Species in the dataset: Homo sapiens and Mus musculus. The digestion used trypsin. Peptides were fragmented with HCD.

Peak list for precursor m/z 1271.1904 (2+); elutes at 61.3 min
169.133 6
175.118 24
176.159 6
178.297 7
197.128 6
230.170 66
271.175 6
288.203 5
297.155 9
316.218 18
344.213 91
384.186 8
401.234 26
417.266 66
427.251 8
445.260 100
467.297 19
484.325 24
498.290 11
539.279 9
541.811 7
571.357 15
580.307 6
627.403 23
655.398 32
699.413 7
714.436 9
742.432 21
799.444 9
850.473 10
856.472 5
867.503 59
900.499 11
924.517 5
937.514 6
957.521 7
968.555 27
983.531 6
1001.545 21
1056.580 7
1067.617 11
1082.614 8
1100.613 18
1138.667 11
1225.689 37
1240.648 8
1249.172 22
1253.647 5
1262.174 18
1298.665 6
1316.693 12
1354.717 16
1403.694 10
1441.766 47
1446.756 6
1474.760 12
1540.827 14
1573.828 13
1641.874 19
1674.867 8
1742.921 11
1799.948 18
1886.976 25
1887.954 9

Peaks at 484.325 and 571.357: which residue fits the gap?
The match is serine (S): gap 87.032, residue mass 87.032.

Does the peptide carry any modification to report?
Yes, a TMT 6/10/11-plex tag on the N-terminus.

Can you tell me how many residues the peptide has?
The peptide has 23 residues.

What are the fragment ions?
b2	445.260
b1	344.213
a2	417.266
whole tag	230.170
y8	867.503
y14	1441.766
y12	1225.689
b4	655.398
y9	968.555
y19	1886.976
y4	484.325
y1	175.118
a4	627.403
b5	742.432
b8	1001.545
y16	1641.874
y4-NH3	467.297
parent-H2O²⁺	1262.174
a1	316.218
b9	1100.613
y18	1799.948
y13	1354.717
y5	571.357
y15	1540.827
b14	1573.828
b11	1316.693
b13	1474.760
y10	1067.617
y17	1742.921
y11	1138.667
b7	900.499
y8-NH3	850.473
b6	799.444
a5	714.436
int PAQ	297.155
b15	1674.867
b2-H2O	427.251
int PAQS	384.186
b9-H2O	1082.614
y6	699.413
int PAQSPV	580.307
b8-H2O	983.531
b11-H2O	1298.665
int PV-CO	169.133
y2-NH3	271.175
a13	1446.756
int PV	197.128
y2	288.203

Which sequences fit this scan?
[TMT6plex]-NTPLSGTTVSESAVTPAQSPVLR, 99%

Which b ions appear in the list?
b1, b2, b4, b5, b6, b7, b8, b9, b11, b13, b14 and b15.

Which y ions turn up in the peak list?
y1, y2, y4, y5, y6, y8, y9, y10, y11, y12, y13, y14, y15, y16, y17, y18 and y19.

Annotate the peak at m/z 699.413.
The signal at m/z 699.413 corresponds to y6, namely the last 6 residues (QSPVLR), charge 1+.